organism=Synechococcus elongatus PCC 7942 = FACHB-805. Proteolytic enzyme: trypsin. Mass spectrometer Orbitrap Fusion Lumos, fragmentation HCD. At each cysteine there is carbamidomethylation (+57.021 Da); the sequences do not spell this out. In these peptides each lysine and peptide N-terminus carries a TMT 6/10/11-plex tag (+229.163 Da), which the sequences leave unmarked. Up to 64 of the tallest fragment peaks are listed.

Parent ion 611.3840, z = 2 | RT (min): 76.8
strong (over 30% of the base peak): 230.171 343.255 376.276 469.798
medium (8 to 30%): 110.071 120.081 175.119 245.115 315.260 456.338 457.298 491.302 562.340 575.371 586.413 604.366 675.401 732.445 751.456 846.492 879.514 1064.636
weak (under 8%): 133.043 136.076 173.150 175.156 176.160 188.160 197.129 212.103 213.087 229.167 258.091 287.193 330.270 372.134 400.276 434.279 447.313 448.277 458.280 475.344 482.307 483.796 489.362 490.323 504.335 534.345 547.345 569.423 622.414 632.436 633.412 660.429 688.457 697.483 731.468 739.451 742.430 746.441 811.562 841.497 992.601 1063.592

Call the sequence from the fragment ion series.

Taking the precursor at m/z 611.3840 with its charge of 2+, we get a neutral mass of 1220.753 Da.

y ladder, starting at 19.018 for water plus a proton, read from the C-terminus:
y1 376.276: +357.258 = K(+229.16)
y2 491.302: +115.026 = tentatively D
y3 562.340: +71.038 = A
y5 732.445: +170.105 = tentatively A + V, or G + L/I, order unknown
y6 879.514: +147.069 = F
Whole peptide (MH+) minus the last y ion: 342.25 = L/I with the terminal +229.16

b fragments, read from the N-terminus, starting with one proton (1.007):
b1 343.255: +342.248 = L/I with the terminal +229.16
b2 490.323: +147.068 = F
b3 547.345: +57.022 = G
b4 660.429: +113.084 = L/I
b5 731.468: +71.039 = A
b6 846.492: +115.024 = tentatively D
Step from the last b ion to MH+ less water: 357.26 = K(+229.16)

Result: LFGLA[gap 115.024]K, incomplete where a mass is shown. Each L may be isoleucine.

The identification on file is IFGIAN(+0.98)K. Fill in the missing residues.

- N(+0.98): calculated 115.027, observed 115.024
Peptide mass: 1220.753 Da (calculated).

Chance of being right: 99%
Fragment matches: y1 = 376.276 | y2 = 491.302 | y3 = 562.340 | y5 = 732.445 | y6 = 879.514 | b1 = 343.255 | b2 = 490.323 | b3 = 547.345 | b4 = 660.429 | b5 = 731.468 | b6 = 846.492 | a1 = 315.260 | a4 = 632.436 | immonium F = 120.081 | intact tag = 230.171